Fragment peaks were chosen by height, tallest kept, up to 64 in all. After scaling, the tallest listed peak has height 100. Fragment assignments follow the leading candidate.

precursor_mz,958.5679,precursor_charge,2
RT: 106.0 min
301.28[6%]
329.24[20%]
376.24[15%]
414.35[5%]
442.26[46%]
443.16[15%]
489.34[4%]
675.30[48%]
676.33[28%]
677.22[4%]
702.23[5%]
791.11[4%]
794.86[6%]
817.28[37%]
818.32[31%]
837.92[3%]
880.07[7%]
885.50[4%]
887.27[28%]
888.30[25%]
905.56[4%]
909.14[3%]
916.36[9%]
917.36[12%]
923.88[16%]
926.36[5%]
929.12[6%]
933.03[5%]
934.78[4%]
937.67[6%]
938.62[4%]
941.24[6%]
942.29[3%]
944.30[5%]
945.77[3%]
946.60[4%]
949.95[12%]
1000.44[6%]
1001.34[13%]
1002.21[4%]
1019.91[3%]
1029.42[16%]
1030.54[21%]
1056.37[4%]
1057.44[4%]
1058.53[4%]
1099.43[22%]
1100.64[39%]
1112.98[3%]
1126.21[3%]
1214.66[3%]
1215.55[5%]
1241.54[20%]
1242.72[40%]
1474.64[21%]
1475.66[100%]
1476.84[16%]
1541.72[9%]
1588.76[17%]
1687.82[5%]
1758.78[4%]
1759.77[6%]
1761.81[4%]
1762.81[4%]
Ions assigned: 376.24 -> y1 +K(+229.16); 489.34 -> y2 +L; 675.30 -> y3 +W; 887.27 -> y5 +PD; 1000.44 -> y6 +L; 1099.43 -> y7 +V; 1214.66 -> y8 +D; 1474.64 -> y10 +PY; 329.24 -> b1 +(+229.16)-V; 442.26 -> b2 +I; 702.23 -> b4 +PY; 817.28 -> b5 +D; 916.36 -> b6 +V; 1029.42 -> b7 +L; 1241.54 -> b9 +PD; 301.28 -> a1; 414.35 -> a2; 443.16 -> b2 isotope; 676.33 -> y3 isotope
Proposed sequence: (+229.16)-VIPYDVLPDWLK(+229.16) 0.99
Chemical formula: C88[13C]8H148N16[15N]2O22; Mass error: -0.6 ppm; Matched intensity: 42%; Bonds covered: 9 of 11; Protein: Adiponectin receptor protein 1 (Adipor1, Q91VH1); Protein positions: 94-105; Protein's organism: Mus musculus

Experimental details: Material from Mus musculus was analysed. The digest was prepared with trypsin. Fragmentation = CID. MS2 resolution: low (0.5 m/z tolerance).